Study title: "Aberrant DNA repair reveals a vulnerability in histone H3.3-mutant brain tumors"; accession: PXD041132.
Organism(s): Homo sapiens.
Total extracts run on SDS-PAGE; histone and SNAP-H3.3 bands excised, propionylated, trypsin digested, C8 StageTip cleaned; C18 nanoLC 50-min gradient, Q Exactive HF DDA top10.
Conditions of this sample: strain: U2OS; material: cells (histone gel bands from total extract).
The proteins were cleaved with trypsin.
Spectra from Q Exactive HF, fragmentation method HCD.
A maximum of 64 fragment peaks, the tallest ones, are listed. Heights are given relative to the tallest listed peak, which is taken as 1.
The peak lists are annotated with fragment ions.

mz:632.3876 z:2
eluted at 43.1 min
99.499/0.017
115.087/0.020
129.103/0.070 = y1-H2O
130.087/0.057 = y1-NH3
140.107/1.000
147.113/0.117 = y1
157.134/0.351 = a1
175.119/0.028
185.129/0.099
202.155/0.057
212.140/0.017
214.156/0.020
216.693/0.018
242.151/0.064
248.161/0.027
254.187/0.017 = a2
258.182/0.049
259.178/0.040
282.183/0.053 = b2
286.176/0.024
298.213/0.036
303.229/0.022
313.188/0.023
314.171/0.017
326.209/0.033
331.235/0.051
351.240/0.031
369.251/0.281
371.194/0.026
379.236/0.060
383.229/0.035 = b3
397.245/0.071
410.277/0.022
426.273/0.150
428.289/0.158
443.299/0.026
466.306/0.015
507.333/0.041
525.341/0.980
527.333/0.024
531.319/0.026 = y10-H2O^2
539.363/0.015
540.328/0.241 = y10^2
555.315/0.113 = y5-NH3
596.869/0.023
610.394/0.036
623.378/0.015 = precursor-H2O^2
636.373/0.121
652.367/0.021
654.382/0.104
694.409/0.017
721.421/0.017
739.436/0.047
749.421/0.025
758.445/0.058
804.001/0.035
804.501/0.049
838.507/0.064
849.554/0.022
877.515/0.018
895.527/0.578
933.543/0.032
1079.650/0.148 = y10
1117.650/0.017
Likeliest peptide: K(prop)PTPVLLPQSK - 25%; alternatively other - 75%
Measured neutral mass: 1262.761 Da